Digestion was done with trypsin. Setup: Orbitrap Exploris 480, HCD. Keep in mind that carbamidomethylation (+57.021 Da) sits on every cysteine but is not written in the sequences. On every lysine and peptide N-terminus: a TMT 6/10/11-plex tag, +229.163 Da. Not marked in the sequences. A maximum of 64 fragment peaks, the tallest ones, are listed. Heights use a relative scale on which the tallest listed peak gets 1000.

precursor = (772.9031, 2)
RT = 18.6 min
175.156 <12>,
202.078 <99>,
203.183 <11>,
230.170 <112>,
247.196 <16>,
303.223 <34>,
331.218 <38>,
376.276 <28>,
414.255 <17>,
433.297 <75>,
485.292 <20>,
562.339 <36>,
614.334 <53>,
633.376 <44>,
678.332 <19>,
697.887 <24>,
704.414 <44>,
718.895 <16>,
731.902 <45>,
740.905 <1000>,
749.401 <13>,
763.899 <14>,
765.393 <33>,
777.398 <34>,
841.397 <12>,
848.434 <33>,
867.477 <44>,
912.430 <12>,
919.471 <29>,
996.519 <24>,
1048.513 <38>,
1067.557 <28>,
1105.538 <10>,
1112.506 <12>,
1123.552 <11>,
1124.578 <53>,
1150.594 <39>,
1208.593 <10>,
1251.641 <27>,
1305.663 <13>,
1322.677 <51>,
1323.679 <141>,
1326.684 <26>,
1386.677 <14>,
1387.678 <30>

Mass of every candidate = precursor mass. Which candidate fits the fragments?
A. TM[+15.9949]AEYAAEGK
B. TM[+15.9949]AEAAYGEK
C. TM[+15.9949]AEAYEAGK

Answer: A
Matching the b and y ions to the spectrum gives 13 for A, 7 for B and 10 for C.

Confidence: 0.99
Identified fragments:
740.905: precursor-CH4SO(2+)
230.170: intact tag
433.297: y2
614.334: b4-CH4SO
633.376: y4
867.477: y6
704.414: y5
1150.594: y9-CH4SO
1048.513: b8-CH4SO
331.218: b1
562.339: y3
303.223: a1
777.398: b5-CH4SO
848.434: b6-CH4SO
919.471: b7-CH4SO
376.276: y1
1067.557: y8
996.519: y7
485.292: b3-CH4SO
678.332: b4
414.255: b2-CH4SO
763.899: precursor-H2O(2+)
841.397: b5
912.430: b6
1112.506: b8
1105.538: b9-CH4SO